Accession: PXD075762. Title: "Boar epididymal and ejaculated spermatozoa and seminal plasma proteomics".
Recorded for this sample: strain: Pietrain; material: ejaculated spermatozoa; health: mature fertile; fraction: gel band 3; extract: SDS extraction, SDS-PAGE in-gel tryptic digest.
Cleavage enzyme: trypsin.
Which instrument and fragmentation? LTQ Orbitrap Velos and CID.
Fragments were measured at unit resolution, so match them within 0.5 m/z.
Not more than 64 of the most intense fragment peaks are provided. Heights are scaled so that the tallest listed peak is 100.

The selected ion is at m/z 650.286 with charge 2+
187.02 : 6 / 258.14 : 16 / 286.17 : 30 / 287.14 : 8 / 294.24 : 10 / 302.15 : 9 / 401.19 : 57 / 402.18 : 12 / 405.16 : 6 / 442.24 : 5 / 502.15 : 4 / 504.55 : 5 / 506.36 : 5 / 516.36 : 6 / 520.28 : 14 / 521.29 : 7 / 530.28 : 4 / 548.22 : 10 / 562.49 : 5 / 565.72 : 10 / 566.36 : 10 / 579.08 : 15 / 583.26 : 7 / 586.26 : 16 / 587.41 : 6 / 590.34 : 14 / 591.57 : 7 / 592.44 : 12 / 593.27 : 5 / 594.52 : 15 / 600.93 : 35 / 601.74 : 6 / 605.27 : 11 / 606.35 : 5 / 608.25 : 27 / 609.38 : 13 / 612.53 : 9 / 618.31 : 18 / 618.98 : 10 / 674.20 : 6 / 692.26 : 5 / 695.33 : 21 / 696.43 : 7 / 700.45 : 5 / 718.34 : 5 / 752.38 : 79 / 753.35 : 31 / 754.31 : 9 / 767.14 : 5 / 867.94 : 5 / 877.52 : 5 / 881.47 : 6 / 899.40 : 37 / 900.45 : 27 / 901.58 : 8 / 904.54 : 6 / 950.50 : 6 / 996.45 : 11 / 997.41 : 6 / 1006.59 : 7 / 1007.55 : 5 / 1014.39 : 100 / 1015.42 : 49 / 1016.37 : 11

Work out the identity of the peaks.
[(294.24, "y2"), (608.25, "y5"), (695.33, "y6"), (752.38, "y7"), (899.40, "y8"), (1014.39, "y9"), (600.93, "y10 2+"), (286.17, "b2"), (401.19, "b3"), (548.22, "b4"), (605.27, "b5"), (692.26, "b6"), (877.52, "b8"), (405.16, "y3-H2O"), (590.34, "y5-H2O"), (881.47, "y8-H2O"), (996.45, "y9-H2O"), (530.28, "b4-H2O"), (258.14, "a2"), (520.28, "a4"), (402.18, "b3 isotope"), (606.35, "b5 isotope"), (609.38, "y5 isotope"), (696.43, "y6 isotope"), (753.35, "y7 isotope"), (900.45, "y8 isotope"), (1015.42, "y9 isotope")]

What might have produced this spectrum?
1) VWDFGSGQEM(+15.99)K [confident, 99%]

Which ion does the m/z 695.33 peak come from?
The peak at m/z 695.33 is the ion y6, which here means the last 6 residues (SGQEMK), charge 1+.

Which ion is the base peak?
The ion observed at m/z 1014.39 is y9. It represents the last 9 residues (DFGSGQEMK), charge 1+.